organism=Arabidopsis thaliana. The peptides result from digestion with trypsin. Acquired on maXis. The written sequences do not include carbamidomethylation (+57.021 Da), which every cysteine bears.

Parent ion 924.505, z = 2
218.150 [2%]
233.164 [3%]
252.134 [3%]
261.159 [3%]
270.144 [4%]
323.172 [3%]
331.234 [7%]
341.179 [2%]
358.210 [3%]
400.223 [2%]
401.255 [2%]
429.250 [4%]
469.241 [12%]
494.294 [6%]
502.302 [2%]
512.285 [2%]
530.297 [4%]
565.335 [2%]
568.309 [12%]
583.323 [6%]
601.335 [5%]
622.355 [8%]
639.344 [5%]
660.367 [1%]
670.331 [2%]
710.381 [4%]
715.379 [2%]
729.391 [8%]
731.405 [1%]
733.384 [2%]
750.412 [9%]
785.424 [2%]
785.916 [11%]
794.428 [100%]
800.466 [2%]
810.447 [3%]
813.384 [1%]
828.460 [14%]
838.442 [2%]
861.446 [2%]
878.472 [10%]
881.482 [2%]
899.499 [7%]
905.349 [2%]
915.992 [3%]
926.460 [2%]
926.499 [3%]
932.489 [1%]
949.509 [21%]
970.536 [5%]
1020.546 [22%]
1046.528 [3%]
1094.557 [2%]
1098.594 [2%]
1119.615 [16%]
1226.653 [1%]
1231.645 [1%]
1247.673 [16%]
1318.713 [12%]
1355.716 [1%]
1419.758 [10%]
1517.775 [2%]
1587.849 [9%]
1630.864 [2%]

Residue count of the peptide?
It has 18 residues.

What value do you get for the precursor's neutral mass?
1846.995 Da, the result of (m/z minus 1.00728) times 2.

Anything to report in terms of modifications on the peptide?
No, there is none to report.

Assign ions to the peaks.
218.150	y2
233.164	a2
252.134	internal-PAT-H2O
261.159	b2
270.144	internal-PAT
331.234	y3
341.179	internal-PATA
358.210	b3
401.255	a4
429.250	b4
469.241	internal-PATAQ
494.294	y4
502.302	a5
512.285	b5-H2O
530.297	b5
565.335	y5
568.309	internal-PATAQV
583.323	b6-H2O
601.335	b6
622.355	y6
710.381	y14²⁺
729.391	b7
733.384	y7-NH3
750.412	y7
785.424	y16-H2O²⁺
785.916	y16-NH3²⁺
794.428	y16²⁺
800.466	a8
810.447	b8-H2O
828.460	b8
861.446	y8-NH3
878.472	y8
881.482	b9-H2O
899.499	b9
915.992	precursor-NH3²⁺
932.489	y9-NH3
949.509	y9
970.536	b10
1020.546	y10
1098.594	b11
1119.615	y11
1226.653	b12
1247.673	y12
1318.713	y13
1419.758	y14
1517.775	b15
1587.849	y16
1630.864	b16

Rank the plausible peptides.
FLPATAQVAAQQGAYLAK (high)

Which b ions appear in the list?
b2, b3, b4, b5, b6, b7, b8, b9, b10, b11, b12, b15 and b16.

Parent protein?
External alternative NAD(P)H-ubiquinone oxidoreductase B2, mitochondrial (NDB2, Q94BV7), residues 467 to 484; the same sequence is also encoded elsewhere (other genes: 3).

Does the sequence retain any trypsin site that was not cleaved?
None.

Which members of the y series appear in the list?
y2, y3, y4, y5, y6, y7, y8, y9, y10, y11, y12, y13, y14 and y16.